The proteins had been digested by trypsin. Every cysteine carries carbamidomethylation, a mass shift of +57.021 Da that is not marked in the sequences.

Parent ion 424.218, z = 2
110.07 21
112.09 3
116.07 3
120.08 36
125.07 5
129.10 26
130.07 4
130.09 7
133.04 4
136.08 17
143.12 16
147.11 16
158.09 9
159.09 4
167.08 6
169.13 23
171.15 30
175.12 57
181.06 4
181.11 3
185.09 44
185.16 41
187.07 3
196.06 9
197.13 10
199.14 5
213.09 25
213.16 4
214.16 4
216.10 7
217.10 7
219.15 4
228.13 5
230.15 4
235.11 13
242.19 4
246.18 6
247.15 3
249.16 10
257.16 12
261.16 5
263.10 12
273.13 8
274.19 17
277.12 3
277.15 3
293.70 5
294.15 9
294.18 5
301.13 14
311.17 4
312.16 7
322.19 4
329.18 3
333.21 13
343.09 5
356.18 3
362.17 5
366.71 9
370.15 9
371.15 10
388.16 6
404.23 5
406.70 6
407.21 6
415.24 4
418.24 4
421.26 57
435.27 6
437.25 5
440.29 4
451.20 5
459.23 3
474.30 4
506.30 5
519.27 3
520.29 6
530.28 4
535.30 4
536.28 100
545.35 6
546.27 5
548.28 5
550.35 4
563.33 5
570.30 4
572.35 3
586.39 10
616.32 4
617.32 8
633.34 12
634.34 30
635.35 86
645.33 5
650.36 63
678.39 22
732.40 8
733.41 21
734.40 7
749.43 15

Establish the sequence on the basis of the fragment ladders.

The precursor at m/z 424.218 with charge 2+ has a neutral mass of 846.421 Da.

The y-ion series, read from the C-terminus, with a start of 19.018 (water plus a proton):
y1 175.12: +156.10 = R
y2 274.19: +99.07 = V
y3 421.26: +147.07 = F
y4 536.28: +115.02 = D
y5 635.35: +99.07 = V
y6 732.40: +97.05 = P
From: last y ion; to: whole peptide (MH+); difference: 115.03 = D

b-ion series, N-terminus onward, starting at 1.007 (a proton):
b2 213.09: +212.08 = a gap consistent with D + P
b3 312.16: +99.07 = V

Record: peptide DPVDFVR, matched; mass 846.424 Da, calculated.

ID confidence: 0.99
Explained peaks:
mz,ion
112.09,imm. R-NH3
120.08,imm. F
158.09,y1-NH3
175.12,y1
185.09,a2
213.09,b2
257.16,y2-NH3
274.19,y2
294.15,b3-H2O
312.16,b3
362.17,int. VDF
366.71,y6^2
404.23,y3-NH3
421.26,y3
459.23,int. PVDF
536.28,y4
635.35,y5
732.40,y6